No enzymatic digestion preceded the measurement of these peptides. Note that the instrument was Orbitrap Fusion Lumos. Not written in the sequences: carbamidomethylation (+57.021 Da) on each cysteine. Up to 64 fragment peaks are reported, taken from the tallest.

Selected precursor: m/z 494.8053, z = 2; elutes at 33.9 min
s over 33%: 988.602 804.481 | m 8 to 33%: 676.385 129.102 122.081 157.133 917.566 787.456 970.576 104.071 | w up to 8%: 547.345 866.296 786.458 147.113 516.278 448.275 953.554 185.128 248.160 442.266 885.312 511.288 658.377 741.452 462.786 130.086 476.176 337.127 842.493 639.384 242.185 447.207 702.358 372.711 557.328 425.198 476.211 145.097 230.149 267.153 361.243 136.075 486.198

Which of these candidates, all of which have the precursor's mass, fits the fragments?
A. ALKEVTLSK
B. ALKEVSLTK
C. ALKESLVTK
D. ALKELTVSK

B
Matches among the b and y ions: 9 for A, 12 for B, 10 for C and 8 for D.

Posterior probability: 99%
Identified fragments:
mz,ion
129.102,y1-H2O
130.086,y1-NH3
147.113,y1
157.133,a2
185.128,b2
230.149,y2-H2O
242.185,internal-LK
248.160,y2
361.243,y3
442.266,b4
448.275,y4
547.345,y5
658.377,y6-H2O
676.385,y6
741.452,b7
787.456,y7-NH3
804.481,y7
842.493,b8
917.566,y8
988.602,precursor